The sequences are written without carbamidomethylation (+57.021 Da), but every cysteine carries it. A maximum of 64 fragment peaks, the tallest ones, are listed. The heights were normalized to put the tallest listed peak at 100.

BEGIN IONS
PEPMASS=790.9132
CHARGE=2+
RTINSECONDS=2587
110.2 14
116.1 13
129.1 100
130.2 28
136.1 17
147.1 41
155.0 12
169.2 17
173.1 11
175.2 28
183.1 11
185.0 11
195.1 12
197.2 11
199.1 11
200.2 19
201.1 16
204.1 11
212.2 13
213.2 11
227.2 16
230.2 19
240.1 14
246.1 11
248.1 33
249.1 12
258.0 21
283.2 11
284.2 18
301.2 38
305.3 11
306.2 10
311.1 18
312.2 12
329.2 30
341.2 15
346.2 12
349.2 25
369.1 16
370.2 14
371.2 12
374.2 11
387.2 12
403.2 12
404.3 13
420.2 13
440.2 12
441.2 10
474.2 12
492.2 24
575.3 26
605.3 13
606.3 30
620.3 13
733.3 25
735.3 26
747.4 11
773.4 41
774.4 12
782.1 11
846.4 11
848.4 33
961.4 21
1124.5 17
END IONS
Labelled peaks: 129.1 y1-H2O; 147.1 y1; 301.2 a3; 248.1 y2; 848.4 y7; 606.3 y5; 329.2 b3; 735.3 y6; 349.2 y3; 733.3 b6; 492.2 y4; 961.4 y8; 200.2 b2; 311.1 b3-H2O; 1124.5 y9; 136.1 imm Y; 620.3 b5; 474.2 y4-H2O; 440.2 b4-NH3; 782.1 precursor-H2O(2+); 183.1 b2-NH3; 846.4 b7
What it could be: {"KAEQYLLENE[+14.0157]TTK": "good"}
Modified residues: methylation on E10 | Elemental formula: C69H113N17O25 | Calculated mass: 1579.8094 Da | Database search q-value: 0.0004 | Neutral mass: 1579.812 Da

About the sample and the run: Biological source: Salmonella phage SPN3US. Recorded for this sample: material: cells; medium: M9CA medium with glucose. The protease used was trypsin. Acquisition was done on Orbitrap Fusion Lumos. Fragment m/z values are accurate only to about 0.5.